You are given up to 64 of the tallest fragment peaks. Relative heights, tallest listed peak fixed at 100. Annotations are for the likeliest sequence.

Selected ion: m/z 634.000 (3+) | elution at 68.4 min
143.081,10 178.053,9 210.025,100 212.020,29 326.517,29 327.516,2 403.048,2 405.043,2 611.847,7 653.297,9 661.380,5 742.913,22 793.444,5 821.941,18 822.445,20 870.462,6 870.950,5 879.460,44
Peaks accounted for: 611.847 (y10++); 661.380 (y11++); 742.913 (y12++); 821.941 (y14++); 879.460 (y15++); 143.081 (b2); 870.462 (y15-H2O++); 870.950 (y15-NH3++); 822.445 (y14++ isotope)
Top candidate: AADGTYVPRPEERPITK
Probability: 90%
PTMs: none | Formula: C83H134N24O27 | Bonds covered: 5 of 16 | Protein: tRNA (guanine-N(7)-)-methyltransferase (trmB, Q88CS7) | Location: 203-219 | Taxon: Pseudomonas putida | Precursor neutral mass: 1898.978 Da | Residues whose order the peaks leave open: G4-T5, P8-K17

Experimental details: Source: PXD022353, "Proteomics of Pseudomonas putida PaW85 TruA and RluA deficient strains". The sample was prepared from Pseudomonas putida KT2440. Sample details: strain: PaW85 (KT2440 isogenic); material: whole cells; genotype: rluA deletion; medium: M9 glucose + casamino acids; time: mid-log phase. Protease used: trypsin. Run on LTQ Orbitrap XL.